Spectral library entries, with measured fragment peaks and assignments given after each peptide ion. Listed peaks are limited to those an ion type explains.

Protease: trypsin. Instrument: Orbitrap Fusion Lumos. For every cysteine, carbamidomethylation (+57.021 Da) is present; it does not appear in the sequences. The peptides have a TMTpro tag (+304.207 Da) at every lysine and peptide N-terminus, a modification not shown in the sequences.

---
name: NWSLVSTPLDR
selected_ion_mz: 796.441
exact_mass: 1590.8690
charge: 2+
Mz: [175.119, 273.118, 286.139, 290.145, 305.214, 326.170, 391.260, 419.257, 483.255, 500.282, 601.329, 605.335, 688.362, 692.368, 787.432, 805.451, 900.509, 904.521, 973.537, 987.548, 991.550, 1074.594, 1092.602, 1173.628]
y: [999, 165, 63, 91, 224, 119, 55, 621, 386, 452, 202, 318, 307, 460, 649, 507, 243, 495, 137, 389, 254, 238, 126, 552]
assignment: ["y_1", "y_2-NH3", "internal STP", "y_2", "cleaved tag", "internal PLD", "a_1", "b_1", "y_4-NH3", "y_4", "y_5", "b_2", "y_6", "b_3", "y_7", "b_4", "y_8", "b_5", "b_6-H2O", "y_9", "b_6", "b_7-H2O", "b_7", "y_10"]
Chance of being right: 0.99